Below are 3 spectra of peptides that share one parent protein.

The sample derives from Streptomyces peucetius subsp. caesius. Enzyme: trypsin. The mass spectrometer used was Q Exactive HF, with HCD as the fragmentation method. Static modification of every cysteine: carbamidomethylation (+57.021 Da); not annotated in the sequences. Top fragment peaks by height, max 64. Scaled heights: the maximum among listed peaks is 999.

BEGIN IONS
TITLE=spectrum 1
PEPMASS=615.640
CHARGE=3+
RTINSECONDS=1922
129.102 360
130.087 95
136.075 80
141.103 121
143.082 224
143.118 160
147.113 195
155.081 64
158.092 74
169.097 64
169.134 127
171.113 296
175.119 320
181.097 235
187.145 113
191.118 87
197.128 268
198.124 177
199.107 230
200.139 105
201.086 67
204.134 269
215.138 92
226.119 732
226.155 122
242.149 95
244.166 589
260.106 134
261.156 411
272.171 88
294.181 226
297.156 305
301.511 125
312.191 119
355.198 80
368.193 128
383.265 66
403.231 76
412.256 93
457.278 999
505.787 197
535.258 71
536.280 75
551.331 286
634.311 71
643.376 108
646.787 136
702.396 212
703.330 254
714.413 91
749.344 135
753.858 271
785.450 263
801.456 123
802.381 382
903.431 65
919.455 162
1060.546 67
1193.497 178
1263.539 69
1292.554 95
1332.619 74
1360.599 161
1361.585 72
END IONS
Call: AAVPTLVSCERCQEPK
Assignment confidence: firm, 99%
Not ruled out: none close
Peak annotations:
244.166 y(2)
802.381 y(13)²⁺
129.102 y(1)-H2O
753.858 y(12)²⁺
703.330 y(11)²⁺
294.181 PTL-H2O internal
143.082 b(2)
147.113 y(1)
1193.497 y(9)
646.787 y(10)²⁺
226.155 y(2)-H2O
312.191 PTL internal
242.149 b(3)
130.087 y(1)-NH3
1292.554 y(10)
355.198 y(3)-H2O
535.258 y(13)³⁺

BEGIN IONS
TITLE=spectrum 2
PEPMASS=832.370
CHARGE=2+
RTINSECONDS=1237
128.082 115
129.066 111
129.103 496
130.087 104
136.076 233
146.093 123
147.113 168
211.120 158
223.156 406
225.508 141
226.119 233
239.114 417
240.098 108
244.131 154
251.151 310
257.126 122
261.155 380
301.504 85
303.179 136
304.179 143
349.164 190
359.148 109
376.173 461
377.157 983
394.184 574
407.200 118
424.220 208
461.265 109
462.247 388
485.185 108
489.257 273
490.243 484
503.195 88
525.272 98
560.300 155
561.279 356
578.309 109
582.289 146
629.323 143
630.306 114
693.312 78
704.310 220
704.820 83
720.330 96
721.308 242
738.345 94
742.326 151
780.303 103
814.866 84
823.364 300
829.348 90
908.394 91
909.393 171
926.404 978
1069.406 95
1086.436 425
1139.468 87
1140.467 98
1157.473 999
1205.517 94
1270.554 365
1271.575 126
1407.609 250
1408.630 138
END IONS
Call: QQHIACPSCGTYNK
Assignment confidence: firm, 99%
Not ruled out: none close
Peak annotations:
1157.473 y(10)
377.157 b(3)-NH3
926.404 y(8)
394.184 b(3)
129.103 y(1)-H2O
490.243 b(4)-NH3
376.173 b(3)-H2O
1086.436 y(9)
239.114 b(2)-H2O
223.156 HI-CO internal
261.155 y(2)
1270.554 y(11)
561.279 b(5)-NH3
251.151 HI internal
823.364 precursor-H2O²⁺
489.257 b(4)-H2O
1407.609 y(12)
721.308 b(6)-NH3
136.076 Y immonium
704.310 y(12)²⁺
424.220 y(3)
909.393 y(8)-NH3
147.113 y(1)
560.300 b(5)-H2O
244.131 y(2)-NH3
742.326 y(6)
582.289 y(5)
257.126 b(2)
407.200 y(3)-NH3
578.309 b(5)
240.098 b(2)-NH3
130.087 y(1)-NH3
1140.467 y(10)-NH3
525.272 y(4)
720.330 b(6)-H2O
1069.406 y(9)-NH3
738.345 b(6)
908.394 y(8)-H2O
829.348 y(7)
503.195 PSCGT internal
1139.468 b(10)

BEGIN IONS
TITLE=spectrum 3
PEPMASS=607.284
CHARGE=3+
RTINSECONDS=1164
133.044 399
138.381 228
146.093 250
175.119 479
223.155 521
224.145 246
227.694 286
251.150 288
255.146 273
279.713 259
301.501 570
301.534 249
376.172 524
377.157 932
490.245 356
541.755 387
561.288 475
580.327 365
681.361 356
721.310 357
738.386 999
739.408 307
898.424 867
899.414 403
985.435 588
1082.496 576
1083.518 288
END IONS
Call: QQHIACPSCGTYNKR
Assignment confidence: firm, 99%
Not ruled out: none close
Peak annotations:
738.386 y(6)
377.157 b(3)-NH3
898.424 y(7)
985.435 y(8)
1082.496 y(9)
376.172 b(3)-H2O
223.155 HI-CO internal
175.119 y(1)
561.288 b(5)-NH3
133.044 C(cam) immonium
541.755 y(9)²⁺
580.327 y(4)
721.310 b(6)-NH3
490.245 b(4)-NH3
681.361 y(5)
251.150 HI internal

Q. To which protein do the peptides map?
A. Large ribosomal subunit protein bL32 (rpmF, A0ABY6ICC6).

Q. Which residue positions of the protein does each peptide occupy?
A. AAVPTLVSCERCQEPK (22-37), QQHIACPSCGTYNK (38-51), QQHIACPSCGTYNKR (38-52).

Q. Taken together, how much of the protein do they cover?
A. 54% of the protein: 31 of 57 residues.